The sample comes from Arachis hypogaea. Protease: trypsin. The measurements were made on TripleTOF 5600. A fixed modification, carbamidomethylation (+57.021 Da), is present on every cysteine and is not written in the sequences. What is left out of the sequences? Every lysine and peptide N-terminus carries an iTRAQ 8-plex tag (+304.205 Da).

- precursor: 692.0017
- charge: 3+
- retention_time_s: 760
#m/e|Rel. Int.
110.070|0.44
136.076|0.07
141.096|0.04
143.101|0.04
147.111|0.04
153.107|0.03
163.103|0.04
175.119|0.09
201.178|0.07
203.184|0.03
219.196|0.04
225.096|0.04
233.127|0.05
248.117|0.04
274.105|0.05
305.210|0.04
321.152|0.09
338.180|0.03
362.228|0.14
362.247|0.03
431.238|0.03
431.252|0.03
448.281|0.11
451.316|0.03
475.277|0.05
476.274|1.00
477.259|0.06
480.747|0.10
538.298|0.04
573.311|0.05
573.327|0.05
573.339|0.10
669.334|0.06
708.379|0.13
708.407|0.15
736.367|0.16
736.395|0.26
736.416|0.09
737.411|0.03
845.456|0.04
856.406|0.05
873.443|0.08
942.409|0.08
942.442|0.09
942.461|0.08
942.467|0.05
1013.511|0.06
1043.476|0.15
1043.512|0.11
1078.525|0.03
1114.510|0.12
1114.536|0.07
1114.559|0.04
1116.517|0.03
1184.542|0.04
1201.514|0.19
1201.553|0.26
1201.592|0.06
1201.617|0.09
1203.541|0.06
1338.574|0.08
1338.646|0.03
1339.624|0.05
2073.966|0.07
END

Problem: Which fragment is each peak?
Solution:
- H immonium, 110.070
- Y immonium, 136.076
- y(1), 175.119
- internal HS, 225.096
- whole tag, 305.210
- y(2)-NH3, 321.152
- y(2), 338.180
- b(1), 362.228
- a(2), 448.281
- b(2), 476.274
- b(6)++, 480.747
- y(4), 538.298
- b(3), 573.327
- y(5), 669.334
- b(4), 736.395
- a(5), 845.456
- b(5)-NH3, 856.406
- b(5), 873.443
- y(8), 942.442
- b(6)-H2O, 942.467
- b(7)-H2O, 1013.511
- y(9), 1043.476
- y(10), 1114.510
- b(8)-H2O, 1114.559
- y(11)-NH3, 1184.542
- y(11), 1201.553
- b(9)-H2O, 1201.592

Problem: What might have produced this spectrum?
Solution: GNPYHSATSGEMSIYR (confident, 99%)

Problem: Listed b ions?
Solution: b1, b2, b3, b4, b5 and b6.

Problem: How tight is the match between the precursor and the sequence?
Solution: A theoretical m/z of 692.0037 puts the error at -2.9 ppm.

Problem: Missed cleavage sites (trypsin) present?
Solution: No.

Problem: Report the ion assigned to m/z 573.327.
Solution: The ion at m/z 573.327 is b(3), corresponding to the first 3 residues (GNP), charge 1+.